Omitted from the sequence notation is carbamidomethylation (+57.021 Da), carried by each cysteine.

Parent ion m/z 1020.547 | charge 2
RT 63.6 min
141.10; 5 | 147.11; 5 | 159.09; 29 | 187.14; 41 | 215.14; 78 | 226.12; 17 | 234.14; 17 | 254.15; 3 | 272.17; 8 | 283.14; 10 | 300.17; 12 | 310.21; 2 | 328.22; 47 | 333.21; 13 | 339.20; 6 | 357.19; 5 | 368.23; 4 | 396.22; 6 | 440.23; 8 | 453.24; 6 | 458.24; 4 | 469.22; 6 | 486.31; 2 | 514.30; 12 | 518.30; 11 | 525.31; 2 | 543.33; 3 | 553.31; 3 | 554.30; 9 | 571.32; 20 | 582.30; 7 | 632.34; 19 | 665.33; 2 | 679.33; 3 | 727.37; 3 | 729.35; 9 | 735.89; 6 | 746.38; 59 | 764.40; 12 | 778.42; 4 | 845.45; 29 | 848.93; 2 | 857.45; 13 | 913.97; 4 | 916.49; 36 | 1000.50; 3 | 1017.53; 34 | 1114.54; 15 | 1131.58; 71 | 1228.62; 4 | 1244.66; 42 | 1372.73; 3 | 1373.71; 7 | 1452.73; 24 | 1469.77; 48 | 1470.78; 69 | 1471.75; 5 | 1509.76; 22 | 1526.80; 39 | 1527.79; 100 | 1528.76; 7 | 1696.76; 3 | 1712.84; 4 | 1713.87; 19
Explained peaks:
- y1 +K, 147.11
- y2 +S, 234.14
- y3 +V, 333.21
- y5 +GQ, 518.30
- y6 +N, 632.34
- y7 +N, 746.38
- y8 +V, 845.45
- y9 +A, 916.49
- y10 +T, 1017.53
- y11 +N, 1131.58
- y12 +L, 1244.66
- y13 +Q, 1372.73
- y14 +P, 1469.77
- y15 +G, 1526.80
- b2 +TI, 215.14
- b3 +L, 328.22
- b4 +W, 514.30
- b5 +G, 571.32
- y7-NH3, 729.35
- y10-NH3, 1000.50
- y11-NH3, 1114.54
- y15-NH3, 1509.76
- b3-H2O, 310.21
- b5-H2O, 553.31
- b7-H2O, 778.42
- a2, 187.14
- a4, 486.31
- a5, 543.33
- int(PQ), 226.12
- int(LW-CO), 272.17
- int(GPQ), 283.14
- int(LW), 300.17
- int(PQL), 339.20
- int(LWG), 357.19
- int(GPQL), 396.22
- int(PQLN), 453.24
- int(WGPQ), 469.22
- imm(W), 159.09
- y14 13C, 1470.78
Putative peptide: TILWGPQLNTAVNNGQVSK
Probability: 99%
Next best: n/a
Elemental formula: C90H146N26O28
Explained intensity: 77%
Bonds covered: 16 of 18
Source protein: Beta-glucosidase cel3A (SMACR_05638, A0A8S8ZIP8)
Residues: 289-307
Precursor neutral mass: 2039.079 Da
Order taken from the database: T1-I2, G15-Q16

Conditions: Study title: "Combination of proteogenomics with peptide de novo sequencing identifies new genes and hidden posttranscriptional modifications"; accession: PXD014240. The sample originates from Sordaria macrospora. The sample: strain: R19027 (wild type); genotype: wild type; genome: PRJNA391581; material: mycelium; time: 7 days; medium: BMM liquid medium; method: trypsin digestion, pH 8. The sample was digested using trypsin.